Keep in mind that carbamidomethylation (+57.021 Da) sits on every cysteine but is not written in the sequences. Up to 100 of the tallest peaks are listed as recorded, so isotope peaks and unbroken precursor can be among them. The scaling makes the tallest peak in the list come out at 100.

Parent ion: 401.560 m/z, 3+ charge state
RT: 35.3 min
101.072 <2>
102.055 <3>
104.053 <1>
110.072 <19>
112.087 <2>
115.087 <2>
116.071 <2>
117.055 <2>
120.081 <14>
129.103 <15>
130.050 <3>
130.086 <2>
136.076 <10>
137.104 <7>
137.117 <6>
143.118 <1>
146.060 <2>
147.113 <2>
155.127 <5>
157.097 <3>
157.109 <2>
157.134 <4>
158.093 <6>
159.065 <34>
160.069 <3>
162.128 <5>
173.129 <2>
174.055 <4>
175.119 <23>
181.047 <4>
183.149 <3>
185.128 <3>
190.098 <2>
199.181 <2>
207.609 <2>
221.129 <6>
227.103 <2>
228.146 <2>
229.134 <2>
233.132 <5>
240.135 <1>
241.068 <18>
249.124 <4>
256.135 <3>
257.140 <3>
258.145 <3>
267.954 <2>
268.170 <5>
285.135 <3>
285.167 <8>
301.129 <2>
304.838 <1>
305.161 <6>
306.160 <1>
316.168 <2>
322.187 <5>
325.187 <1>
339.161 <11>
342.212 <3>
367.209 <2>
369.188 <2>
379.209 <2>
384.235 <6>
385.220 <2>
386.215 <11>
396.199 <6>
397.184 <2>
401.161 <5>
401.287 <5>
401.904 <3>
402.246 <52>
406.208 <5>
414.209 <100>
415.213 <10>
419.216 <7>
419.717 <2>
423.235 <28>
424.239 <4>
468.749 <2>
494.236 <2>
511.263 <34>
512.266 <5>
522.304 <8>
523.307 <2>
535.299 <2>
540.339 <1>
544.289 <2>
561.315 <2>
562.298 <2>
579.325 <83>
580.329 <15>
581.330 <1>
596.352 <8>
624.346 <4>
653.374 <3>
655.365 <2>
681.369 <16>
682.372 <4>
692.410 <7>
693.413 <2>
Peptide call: RAGEPLGVTFR - 0.99
PTMs: none; Share of listed intensity explained: 62%; Backbone bonds with an ion: 9 of 10; Precursor neutral mass: 1201.658 Da; Residues whose order the peaks leave open: R1-A2
Fragment assignments: 175.119 -> y1; 322.187 -> y2; 423.235 -> y3; 522.304 -> y4; 579.325 -> y5; 692.410 -> y6; 228.146 -> b2; 285.167 -> b3; 414.209 -> b4; 207.609 -> b4(2+); 511.263 -> b5; 256.135 -> b5(2+); 624.346 -> b6; 681.369 -> b7; 157.109 -> y1-H2O; 158.093 -> y1-NH3; 305.161 -> y2-NH3; 406.208 -> y3-NH3; 561.315 -> y5-H2O; 562.298 -> y5-NH3; 396.199 -> b4-H2O; 397.184 -> b4-NH3; 494.236 -> b5-NH3; 386.215 -> a4; 596.352 -> a6; 653.374 -> a7; 129.103 -> internal GV-CO; 157.097 -> internal GV; 221.129 -> internal TF-CO; 227.103 -> internal EP; 240.135 -> internal GVT-H2O; 249.124 -> internal TF; 258.145 -> internal GVT; 102.055 -> imm. E; 112.087 -> imm. R-NH3; 120.081 -> imm. F; 415.213 -> b4 M+1; 424.239 -> y3 M+1; 512.266 -> b5 M+1; 523.307 -> y4 M+1; 580.329 -> y5 M+1; 581.330 -> y5 M+2; 682.372 -> b7 M+1; 693.413 -> y6 M+1

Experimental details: Sampled organism(s): Homo sapiens. Conditions of this sample: strain: HEK293; material: cells; method: SILAC labelling; fraction: 02. Protein digestion was performed with trypsin. The fragmentation method was HCD.